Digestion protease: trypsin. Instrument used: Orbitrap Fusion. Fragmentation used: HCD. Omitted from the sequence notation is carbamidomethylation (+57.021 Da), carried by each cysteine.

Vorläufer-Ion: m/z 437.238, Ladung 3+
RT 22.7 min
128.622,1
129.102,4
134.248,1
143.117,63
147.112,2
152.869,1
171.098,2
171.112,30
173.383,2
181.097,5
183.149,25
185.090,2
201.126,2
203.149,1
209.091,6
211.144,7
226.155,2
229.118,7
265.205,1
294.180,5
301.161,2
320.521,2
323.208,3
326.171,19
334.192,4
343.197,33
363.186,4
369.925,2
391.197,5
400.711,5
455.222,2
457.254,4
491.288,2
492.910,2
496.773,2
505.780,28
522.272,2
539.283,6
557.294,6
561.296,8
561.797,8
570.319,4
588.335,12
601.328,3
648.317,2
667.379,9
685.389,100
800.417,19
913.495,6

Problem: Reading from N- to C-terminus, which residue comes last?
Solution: K, lysine.

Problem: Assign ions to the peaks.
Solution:
147.112	y1 +K
363.186	y3 +SE
491.288	y4 +K
588.335	y5 +P
685.389	y6 +P
343.197	y6^2
800.417	y7 +D
400.711	y7^2
913.495	y8 +I
457.254	y8^2
505.780	y9^2 +P
171.112	b2 +GL
129.102	y1-H2O
570.319	y5-H2O
667.379	y6-H2O
334.192	y6-H2O^2
496.773	y9-H2O^2
561.296	y10-H2O^2
561.797	y10-NH3^2
143.117	a2
183.149	PI-CO internal
201.126	ID-CO internal
211.144	PI internal
226.155	PK internal
229.118	ID internal
323.208	PPK internal
326.171	PID internal
539.283	PPKSE internal

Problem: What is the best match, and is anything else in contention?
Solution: GLEPIDPPKSEK [confident]

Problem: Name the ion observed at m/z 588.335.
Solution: m/z 588.335: y5, the last 5 residues (PKSEK), charge 1+.

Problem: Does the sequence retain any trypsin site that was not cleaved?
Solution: 1 skipped, after K9.

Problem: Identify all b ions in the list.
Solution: b2.